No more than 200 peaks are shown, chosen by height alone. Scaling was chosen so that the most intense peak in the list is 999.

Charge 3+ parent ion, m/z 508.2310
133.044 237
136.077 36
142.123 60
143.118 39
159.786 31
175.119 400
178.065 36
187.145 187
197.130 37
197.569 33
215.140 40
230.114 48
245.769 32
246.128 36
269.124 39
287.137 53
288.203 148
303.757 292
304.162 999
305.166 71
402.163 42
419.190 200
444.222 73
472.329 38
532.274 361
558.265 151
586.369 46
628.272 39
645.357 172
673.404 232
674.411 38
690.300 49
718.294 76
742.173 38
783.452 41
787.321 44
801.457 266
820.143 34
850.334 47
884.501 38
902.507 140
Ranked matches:
1. ATRDNC[+57.0215]C[+57.0215]ILDER, probability 0.99
Theoretical neutral mass: 1521.6664 Da | Error: +3.1 ppm | Bond coverage: 8 of 11 | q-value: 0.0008 | From protein: Fibrinogen gamma chain (FGG, F6W2Y1) | Position in protein: 29-40 | Organism: Equus caballus | Neutral mass: 1521.671 Da | Termini: one end was not made by the enzyme
What each peak is:
y1: 175.119
y2: 304.162
y3: 419.190
y4: 532.274
y5: 645.357
b4: 444.222
b5: 558.265
b6: 718.294
y2-NH3: 287.137
y3-NH3: 402.163
a6: 690.300
immonium C(cam): 133.044
y2 M+1: 305.166

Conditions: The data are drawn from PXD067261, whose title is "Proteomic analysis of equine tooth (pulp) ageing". Material from Equus caballus was analysed. Sample details: material: dental pulp of cheek tooth; extract: guanidine hydrochloride extract. Peptides were generated by digestion with trypsin. Acquired on Q Exactive HF.